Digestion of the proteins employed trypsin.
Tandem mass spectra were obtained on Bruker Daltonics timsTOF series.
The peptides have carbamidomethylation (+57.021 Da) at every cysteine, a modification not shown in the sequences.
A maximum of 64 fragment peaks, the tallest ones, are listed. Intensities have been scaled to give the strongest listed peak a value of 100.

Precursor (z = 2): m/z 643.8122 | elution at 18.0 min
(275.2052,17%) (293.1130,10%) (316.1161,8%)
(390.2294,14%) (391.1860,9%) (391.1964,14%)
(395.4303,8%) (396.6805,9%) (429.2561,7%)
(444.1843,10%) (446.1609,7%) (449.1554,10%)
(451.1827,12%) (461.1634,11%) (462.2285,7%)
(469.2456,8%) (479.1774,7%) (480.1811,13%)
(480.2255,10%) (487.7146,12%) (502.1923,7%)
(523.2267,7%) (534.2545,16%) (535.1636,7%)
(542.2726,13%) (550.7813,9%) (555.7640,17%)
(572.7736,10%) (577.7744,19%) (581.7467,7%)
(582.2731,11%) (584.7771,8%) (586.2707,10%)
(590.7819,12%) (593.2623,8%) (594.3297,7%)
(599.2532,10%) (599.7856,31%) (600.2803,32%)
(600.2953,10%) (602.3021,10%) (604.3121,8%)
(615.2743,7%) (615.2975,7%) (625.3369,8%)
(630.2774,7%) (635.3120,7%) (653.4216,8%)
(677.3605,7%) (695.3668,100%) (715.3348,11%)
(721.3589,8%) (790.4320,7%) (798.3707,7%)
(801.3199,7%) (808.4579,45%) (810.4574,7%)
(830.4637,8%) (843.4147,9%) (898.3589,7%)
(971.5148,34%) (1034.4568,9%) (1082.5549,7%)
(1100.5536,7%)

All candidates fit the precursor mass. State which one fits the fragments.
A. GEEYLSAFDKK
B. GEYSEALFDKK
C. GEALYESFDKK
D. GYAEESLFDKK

Answer: A
Matched b and y ions: 10 for A, 6 for B, 6 for C and 3 for D.

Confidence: 99%
Fragment matches: 275.2052 [y2]; 316.1161 [b3]; 390.2294 [y3]; 391.1964 [internal FDK]; 451.1827 [a4]; 461.1634 [b4-H2O]; 462.2285 [internal AFDK]; 479.1774 [b4]; 542.2726 [y9-NH3²⁺]; 550.7813 [y9²⁺]; 615.2975 [y10²⁺]; 635.3120 [precursor-NH3²⁺]; 677.3605 [y6-H2O]; 695.3668 [y6]; 790.4320 [y7-H2O]; 808.4579 [y7]; 971.5148 [y8]; 1082.5549 [y9-H2O]; 1100.5536 [y9]